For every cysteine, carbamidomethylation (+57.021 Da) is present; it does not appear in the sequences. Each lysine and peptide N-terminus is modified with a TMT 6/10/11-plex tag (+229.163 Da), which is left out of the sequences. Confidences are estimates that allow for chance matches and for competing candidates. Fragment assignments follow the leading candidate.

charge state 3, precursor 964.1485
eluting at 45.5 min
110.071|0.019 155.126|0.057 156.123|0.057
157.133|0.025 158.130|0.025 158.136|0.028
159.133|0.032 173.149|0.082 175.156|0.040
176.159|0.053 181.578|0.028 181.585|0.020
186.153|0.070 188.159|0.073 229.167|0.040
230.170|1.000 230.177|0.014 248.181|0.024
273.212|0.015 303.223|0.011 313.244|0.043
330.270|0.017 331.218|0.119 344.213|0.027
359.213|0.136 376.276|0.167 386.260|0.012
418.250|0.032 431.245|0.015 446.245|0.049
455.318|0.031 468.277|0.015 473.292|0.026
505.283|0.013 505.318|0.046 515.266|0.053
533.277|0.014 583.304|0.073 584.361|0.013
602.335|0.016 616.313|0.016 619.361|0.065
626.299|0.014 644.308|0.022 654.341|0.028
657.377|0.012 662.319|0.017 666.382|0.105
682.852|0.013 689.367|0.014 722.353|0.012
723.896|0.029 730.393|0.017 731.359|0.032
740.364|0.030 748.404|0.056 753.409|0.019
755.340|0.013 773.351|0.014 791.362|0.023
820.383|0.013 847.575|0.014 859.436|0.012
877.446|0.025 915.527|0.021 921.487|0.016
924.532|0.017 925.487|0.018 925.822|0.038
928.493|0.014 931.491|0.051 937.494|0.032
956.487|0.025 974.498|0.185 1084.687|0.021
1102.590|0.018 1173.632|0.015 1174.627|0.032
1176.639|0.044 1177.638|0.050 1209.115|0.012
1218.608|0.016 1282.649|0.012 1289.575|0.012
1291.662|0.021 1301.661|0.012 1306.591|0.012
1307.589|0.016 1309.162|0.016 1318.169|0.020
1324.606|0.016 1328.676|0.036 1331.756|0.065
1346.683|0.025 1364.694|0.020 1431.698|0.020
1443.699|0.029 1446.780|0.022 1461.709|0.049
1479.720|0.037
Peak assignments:
mz,ion
376.276,y1+
505.318,y2+
619.361,y3+
748.404,y4+
877.446,y5+
974.498,y6+
1331.756,y7+
666.382,y7++
1446.780,y8+
723.896,y8++
359.213,b1+
446.245,b2+
533.277,b3+
662.319,b4+
791.362,b5+
602.335,y3-NH3+
730.393,y4-H2O+
859.436,y5-H2O+
956.487,y6-H2O+
657.377,y7-H2O++
515.266,b3-H2O+
644.308,b4-H2O+
773.351,b5-H2O+
1346.683,b8-H3PO4+
1461.709,b9-H3PO4+
731.359,b9-H3PO4++
331.218,a1+
418.250,a2+
505.283,a3+
931.491,precursor-H3PO4+++
584.361,KPE internal
230.170,whole tag
Potential peptides:
1. ESSEET[Phospho]KDDKPEENEK | confident, 99%
Modified residues: phosphorylation on T6; Molecular formula: C107[13C]16H201N24[15N]4O48P; Error: -2.3 ppm; Explained intensity: 58%; Bonds covered: 13 of 15; Observed mass: 2889.424 Da; Stretches of unproven order: T6-D8

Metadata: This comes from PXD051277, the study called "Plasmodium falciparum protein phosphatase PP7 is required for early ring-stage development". The sample analysed here came from Plasmodium falciparum 3D7. The sample: strain: 3D7 DiCre PP7-HA:loxP; material: schizonts (saponin-lysed parasite pellet); medium: RPMI 1640 with Albumax II in human erythrocytes; extract: SMOAC phosphopeptide enrichment, basic reversed-phase fractionation; tmt channels: vehicle (DMSO) vs rapamycin-induced PP7 disruption, 5 each; fraction: fraction 4. Protein cleavage by trypsin. Run on Orbitrap Eclipse, fragmented with HCD.